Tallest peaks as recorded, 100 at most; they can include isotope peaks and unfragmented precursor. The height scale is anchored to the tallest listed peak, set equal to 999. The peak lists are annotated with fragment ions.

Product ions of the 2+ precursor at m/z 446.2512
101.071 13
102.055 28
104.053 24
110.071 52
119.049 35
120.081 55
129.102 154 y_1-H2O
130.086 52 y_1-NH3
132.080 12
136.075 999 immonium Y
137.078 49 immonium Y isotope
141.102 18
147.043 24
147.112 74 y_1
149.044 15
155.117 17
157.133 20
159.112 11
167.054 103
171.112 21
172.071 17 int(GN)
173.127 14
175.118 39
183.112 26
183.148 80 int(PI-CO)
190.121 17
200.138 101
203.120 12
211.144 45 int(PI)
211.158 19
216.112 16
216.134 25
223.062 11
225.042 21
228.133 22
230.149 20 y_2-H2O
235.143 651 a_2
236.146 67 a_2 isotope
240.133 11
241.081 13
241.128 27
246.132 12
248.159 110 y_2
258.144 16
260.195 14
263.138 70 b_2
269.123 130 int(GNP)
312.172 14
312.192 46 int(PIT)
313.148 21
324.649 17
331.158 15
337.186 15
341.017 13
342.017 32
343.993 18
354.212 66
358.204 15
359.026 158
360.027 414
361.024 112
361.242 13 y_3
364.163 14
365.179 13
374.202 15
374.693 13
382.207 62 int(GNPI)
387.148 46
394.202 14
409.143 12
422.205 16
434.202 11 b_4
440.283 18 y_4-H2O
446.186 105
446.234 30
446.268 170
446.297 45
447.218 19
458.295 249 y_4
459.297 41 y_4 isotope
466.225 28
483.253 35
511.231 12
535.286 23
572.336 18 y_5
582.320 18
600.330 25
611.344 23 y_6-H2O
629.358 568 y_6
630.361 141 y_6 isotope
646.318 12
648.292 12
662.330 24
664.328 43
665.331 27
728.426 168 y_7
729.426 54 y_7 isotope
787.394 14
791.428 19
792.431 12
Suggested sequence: YVGNPITK
How sure: confident
Runners-up: none found
PTMs: none
Elemental formula: C41H66N10O12
Calculated monoisotopic mass: 890.4862 Da
Error: +1.9 ppm
Intensity explained: 60%
Bonds covered: 7 of 7
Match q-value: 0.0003
Protein: Lipoxygenase homology domain-containing protein 1-like (LOC116288379, A0A6P8HEM2)
Protein positions: 86-93
Observed mass: 890.488 Da

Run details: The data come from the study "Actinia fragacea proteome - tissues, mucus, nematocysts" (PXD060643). The origin of the sample is Actinia fragacea. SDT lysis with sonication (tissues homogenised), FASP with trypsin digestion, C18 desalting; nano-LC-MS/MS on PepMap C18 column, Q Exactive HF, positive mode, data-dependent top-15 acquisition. Enzyme: trypsin. The peptides were measured on Q Exactive HF.